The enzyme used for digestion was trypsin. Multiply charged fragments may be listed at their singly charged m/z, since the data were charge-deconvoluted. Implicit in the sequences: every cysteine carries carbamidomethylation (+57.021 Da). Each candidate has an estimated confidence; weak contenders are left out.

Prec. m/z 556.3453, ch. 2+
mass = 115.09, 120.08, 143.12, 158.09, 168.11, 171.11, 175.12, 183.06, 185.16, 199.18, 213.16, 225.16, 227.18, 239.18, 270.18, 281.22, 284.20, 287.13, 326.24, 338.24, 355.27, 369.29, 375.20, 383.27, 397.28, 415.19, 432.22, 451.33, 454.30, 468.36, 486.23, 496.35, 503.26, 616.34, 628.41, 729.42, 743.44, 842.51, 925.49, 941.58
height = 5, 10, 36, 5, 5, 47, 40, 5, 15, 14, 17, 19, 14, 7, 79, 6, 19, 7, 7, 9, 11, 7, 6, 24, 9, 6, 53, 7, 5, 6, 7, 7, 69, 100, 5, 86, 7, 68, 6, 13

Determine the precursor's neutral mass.
1110.676 Da = 2 × (m/z − 1.00728).

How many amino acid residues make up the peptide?
Number of residues: 11.

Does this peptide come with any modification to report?
No.

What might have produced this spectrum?
GLVLLLAGAER [0.99]

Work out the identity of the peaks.
175.12 is y1, 375.20 is y3, 432.22 is y4, 503.26 is y5, 616.34 is y6, 729.42 is y7, 842.51 is y8, 941.58 is y9, 171.11 is b2, 270.18 is b3, 383.27 is b4, 496.35 is b5, 158.09 is y1-NH3, 287.13 is y2-NH3, 415.19 is y4-NH3, 486.23 is y5-NH3, 143.12 is a2, 355.27 is a4, 185.16 is LV-CO internal, 199.18 is LL-CO internal, 213.16 is LV internal, 227.18 is LL internal, 326.24 is LVL internal

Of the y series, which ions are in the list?
y1, y3, y4, y5, y6, y7, y8 and y9.

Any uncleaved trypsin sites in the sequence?
It has none.

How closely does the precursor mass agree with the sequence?
Theory gives m/z 556.3453; the error is then 0.0 ppm.

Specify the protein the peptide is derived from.
LOW QUALITY PROTEIN: eIF-2-alpha kinase activator GCN1 (LOC118266886, A0A9R0EI93, Spodoptera frugiperda), residues 2190 to 2200 (not unique: other genes encoding it, 1).